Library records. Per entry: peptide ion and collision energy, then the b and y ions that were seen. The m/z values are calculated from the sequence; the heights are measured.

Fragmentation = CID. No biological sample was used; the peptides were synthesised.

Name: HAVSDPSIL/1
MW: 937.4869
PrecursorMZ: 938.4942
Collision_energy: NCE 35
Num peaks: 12
308.172 63 b3
332.218 2 y3
395.204 43 b4
429.271 76 y4
510.231 999 b5
544.298 15 y5
607.283 19 b6
631.330 24 y6
694.315 77 b7
730.398 62 y7
801.435 24 y8
807.400 807 b8

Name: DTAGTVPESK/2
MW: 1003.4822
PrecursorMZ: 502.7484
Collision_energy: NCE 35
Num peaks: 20
147.113 3 y1
217.082 259 b2
234.145 80 y2
288.119 89 b3
330.682 5 y6^2
345.140 139 b4
359.193 3 y7^2
363.187 16 y3
394.711 91 y8^2
445.235 23 y9^2
446.188 227 b5
460.240 999 y4
545.257 404 b6
559.309 500 y5
642.309 13 b7
660.356 253 y6
717.378 759 y7
771.352 87 b8
788.415 783 y8
858.384 25 b9

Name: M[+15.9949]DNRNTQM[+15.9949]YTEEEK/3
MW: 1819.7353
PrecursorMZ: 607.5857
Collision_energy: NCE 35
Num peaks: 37
203.103 5 y3^2
263.070 76 b2
267.110 16 b4^2
276.155 151 y2
318.148 17 y5^2
324.132 76 b5^2
374.656 249 b6^2
377.113 46 b3
399.679 49 y6^2
405.198 86 y3
438.685 566 b7^2
473.197 309 y7^2
512.203 365 b8^2
533.214 91 b4
534.241 241 y4
537.226 167 y8^2
587.750 392 y9^2
593.734 205 b9^2
635.288 588 y5
644.258 150 b10^2
644.772 150 y10^2
647.257 244 b5
708.780 82 b11^2
722.822 108 y11^2
748.304 223 b6
773.301 173 b12^2
779.844 527 y12^2
798.352 995 y6
837.357 289 y13^2
837.822 289 b13^2
876.363 217 b7
945.387 999 y7
1023.398 41 b8
1073.446 76 y8
1174.493 3 y9
1186.462 29 b9
1287.509 6 b10